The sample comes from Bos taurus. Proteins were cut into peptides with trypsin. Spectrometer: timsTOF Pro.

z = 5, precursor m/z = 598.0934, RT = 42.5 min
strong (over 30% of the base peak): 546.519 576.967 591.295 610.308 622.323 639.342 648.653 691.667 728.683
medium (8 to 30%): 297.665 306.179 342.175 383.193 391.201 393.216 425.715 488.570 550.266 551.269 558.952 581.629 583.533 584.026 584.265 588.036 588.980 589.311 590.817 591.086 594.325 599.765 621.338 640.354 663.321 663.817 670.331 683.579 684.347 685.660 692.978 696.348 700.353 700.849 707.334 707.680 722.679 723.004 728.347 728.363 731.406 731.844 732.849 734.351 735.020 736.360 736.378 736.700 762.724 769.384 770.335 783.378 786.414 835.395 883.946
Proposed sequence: QKPDGIFQEDGPVIHQEM(+15.99)IGGFRDTR [0.90]
Chemical formula: C129H200N38O42S
Monoisotopic mass: 2985.4403 Da
Cleavages seen: 10 of 25
Order not shown by the fragments: Q1-I6, V13-I14, Q16-R23, D24-R26
Explained peaks:
m/z 383.193: internal-PDGI
m/z 391.201: y(3)
m/z 558.952: y(14)(3+)
m/z 591.295: y(15)(3+)
m/z 599.765: b(11)-NH3(2+)
m/z 610.308: y(16)(3+)
m/z 621.338: b(6)-H2O
m/z 622.323: b(6)-NH3
m/z 639.342: b(6)
m/z 648.653: y(17)(3+)
m/z 663.321: y(11)(2+)
m/z 691.667: y(18)(3+)
m/z 731.844: y(12)(2+)
m/z 734.351: y(19)(3+)
m/z 769.384: b(7)-NH3
m/z 783.378: y(20)(3+)
m/z 786.414: b(7)